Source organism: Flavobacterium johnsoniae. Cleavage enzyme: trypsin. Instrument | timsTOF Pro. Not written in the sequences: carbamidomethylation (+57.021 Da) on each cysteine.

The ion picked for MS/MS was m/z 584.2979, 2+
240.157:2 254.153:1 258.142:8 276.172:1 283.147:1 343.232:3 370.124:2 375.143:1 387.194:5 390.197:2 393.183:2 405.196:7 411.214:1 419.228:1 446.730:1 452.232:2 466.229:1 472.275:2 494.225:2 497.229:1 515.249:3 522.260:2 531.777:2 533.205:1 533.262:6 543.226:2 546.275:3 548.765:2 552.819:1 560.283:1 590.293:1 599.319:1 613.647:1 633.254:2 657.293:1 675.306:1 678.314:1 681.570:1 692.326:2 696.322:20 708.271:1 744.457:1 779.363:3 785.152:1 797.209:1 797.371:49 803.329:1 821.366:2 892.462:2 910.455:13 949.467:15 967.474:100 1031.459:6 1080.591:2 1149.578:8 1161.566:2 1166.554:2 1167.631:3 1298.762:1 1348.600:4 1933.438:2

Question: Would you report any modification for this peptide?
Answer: No, none to report.

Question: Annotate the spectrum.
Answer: y(3) (405.196); y(4) (533.262); y(5) (696.322); y(6) (797.371); y(7) (910.455); y(8) (967.474); b(3) (258.142); b(5) (472.275); y(3)-H2O (387.194); y(4)-H2O (515.249); y(5)-H2O (678.314); y(6)-H2O (779.363); y(7)-H2O(2+) (446.730); y(8)-H2O (949.467); y(9)-H2O(2+) (531.777)

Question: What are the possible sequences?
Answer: SLGLTYQEEK
Match confidence: 99%
Alternatives: -

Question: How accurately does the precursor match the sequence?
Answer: With a calculated m/z of 584.2982, the error comes to -0.6 ppm.

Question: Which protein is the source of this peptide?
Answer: ATP-binding cassette, subfamily B (SAMN05444388_11398, A0A1M5UCF9), residues 216 to 225; number of other genes with the same peptide: 1.

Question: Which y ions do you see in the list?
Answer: y3, y4, y5, y6, y7 and y8.